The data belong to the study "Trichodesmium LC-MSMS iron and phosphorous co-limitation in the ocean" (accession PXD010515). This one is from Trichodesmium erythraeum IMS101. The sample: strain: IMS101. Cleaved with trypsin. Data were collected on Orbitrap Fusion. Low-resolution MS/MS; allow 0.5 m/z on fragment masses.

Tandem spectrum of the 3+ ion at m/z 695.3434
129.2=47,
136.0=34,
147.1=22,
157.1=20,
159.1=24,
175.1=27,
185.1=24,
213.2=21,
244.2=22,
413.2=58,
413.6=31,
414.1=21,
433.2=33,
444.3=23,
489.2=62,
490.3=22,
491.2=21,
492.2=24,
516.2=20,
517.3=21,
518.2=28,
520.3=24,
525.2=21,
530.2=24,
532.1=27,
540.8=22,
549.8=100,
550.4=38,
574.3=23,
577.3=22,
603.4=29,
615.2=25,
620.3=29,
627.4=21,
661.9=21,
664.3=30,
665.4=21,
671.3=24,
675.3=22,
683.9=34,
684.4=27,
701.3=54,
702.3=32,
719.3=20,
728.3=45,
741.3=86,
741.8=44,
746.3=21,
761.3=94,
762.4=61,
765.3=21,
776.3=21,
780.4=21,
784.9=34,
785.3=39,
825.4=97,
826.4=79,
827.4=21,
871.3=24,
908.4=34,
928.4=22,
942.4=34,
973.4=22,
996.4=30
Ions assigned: 147.1 -> y1 +K | 671.3 -> y5 | 728.3 -> y6 +G | 825.4 -> y7 +P | 413.2 -> y7(2+) | 664.3 -> b7 | 942.4 -> b9 +YD | 765.3 -> b15(2+) | 492.2 -> b5-H2O | 136.0 -> immonium Y
First choice: IKPGNPGYDVAFPGDYM(ox)VK (fairly high)
Error: -0.0 ppm
Intensity explained: 18%
Bonds covered: 7 of 18
From protein: Extracellular solute-binding protein, family 1 (Tery_2816, Q110T2)
Observed mass: 2083.008 Da